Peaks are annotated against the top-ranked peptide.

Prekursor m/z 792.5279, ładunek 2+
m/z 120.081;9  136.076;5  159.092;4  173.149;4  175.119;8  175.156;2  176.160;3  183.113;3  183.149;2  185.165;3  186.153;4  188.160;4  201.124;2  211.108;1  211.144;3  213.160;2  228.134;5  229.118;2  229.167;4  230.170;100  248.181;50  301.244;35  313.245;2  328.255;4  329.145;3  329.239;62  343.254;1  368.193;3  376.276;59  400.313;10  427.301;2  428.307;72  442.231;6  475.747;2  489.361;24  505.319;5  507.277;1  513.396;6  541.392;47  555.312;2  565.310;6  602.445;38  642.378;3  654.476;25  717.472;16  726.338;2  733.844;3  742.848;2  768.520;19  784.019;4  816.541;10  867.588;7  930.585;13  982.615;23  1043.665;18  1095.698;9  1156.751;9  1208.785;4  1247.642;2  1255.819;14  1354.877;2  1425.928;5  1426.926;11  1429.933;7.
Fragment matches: 376.276 y1 +K(tmt), 489.361 y2 +L, 602.445 y3 +L, 717.472 y4 +D, 816.541 y5 +V, 930.585 y6 +N, 1043.665 y7 +L, 1156.751 y8 +I, 1255.819 y9 +V, 329.239 b1 +(tmt)-V, 428.307 b2 +V, 541.392 b3 +I, 654.476 b4 +L, 768.520 b5 +N, 867.588 b6 +V, 982.615 b7 +D, 1095.698 b8 +L, 1208.785 b9 +L, 301.244 a1, 400.313 a2, 513.396 a3, 784.019 parent-NH3 2+, 185.165 internal VI-CO, 201.124 internal DL-CO, 213.160 internal VI, 228.134 internal LN, 229.118 internal DL, 329.145 internal NVD, 442.231 internal LNVD, 230.170 intact tag
ID: (tmt)-VVILNVDLLK(tmt), probability 99%
Chemical formula: C69[13C]8H136N14[15N]2O18
Theoretical neutral mass: 1583.0428 Da
Observed mass: 1583.041 Da
Residues the ladder does not order: none

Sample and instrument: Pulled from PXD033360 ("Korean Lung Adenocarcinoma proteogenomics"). The sample was obtained from Homo sapiens. Recorded for this sample: material: lung tissue; clinical group: never-smoker lung adenocarcinoma without EGFR or ALK alteration; extract: tryptic peptides, high-pH reversed-phase fraction, global proteome; fraction: 3. Proteolysis: trypsin. Instrument: Q Exactive; fragmentation: HCD.